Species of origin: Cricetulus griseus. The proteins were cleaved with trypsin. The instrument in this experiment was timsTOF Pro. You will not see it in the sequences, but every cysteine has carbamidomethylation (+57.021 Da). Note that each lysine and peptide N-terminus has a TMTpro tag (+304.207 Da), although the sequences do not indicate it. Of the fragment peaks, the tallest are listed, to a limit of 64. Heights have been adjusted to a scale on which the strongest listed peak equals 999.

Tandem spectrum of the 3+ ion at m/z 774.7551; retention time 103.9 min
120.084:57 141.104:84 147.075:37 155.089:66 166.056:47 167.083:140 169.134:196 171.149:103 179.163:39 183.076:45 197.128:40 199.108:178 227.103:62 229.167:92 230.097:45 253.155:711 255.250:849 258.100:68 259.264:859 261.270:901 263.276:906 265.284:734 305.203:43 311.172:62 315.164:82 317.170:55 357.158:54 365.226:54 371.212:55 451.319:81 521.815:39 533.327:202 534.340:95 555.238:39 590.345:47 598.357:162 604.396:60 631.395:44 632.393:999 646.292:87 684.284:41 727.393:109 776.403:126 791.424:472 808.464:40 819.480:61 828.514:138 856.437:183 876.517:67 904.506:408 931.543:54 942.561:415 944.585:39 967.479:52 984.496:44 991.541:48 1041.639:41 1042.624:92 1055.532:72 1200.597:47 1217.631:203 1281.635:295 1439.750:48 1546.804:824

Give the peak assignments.
m/z 632.393: b3+
m/z 942.561: b6+
m/z 1281.635: y8+
m/z 1217.631: y8-CH4SO+
m/z 533.327: b2+
m/z 856.437: y4+
m/z 598.357: y2+
m/z 828.514: b5+
m/z 727.393: y3+
m/z 451.319: y1+
m/z 1055.532: y6+
m/z 311.172: internal-PVN
m/z 604.396: a3+
m/z 967.479: y5-NH3+
m/z 991.541: y6-CH4SO+
m/z 984.496: y5+
m/z 684.284: internal-PEAQEE
m/z 1041.639: b7+
m/z 555.238: internal-PEAQE

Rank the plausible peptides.
* EVVPVNVPEAQEEM[+15.9949]K, 99%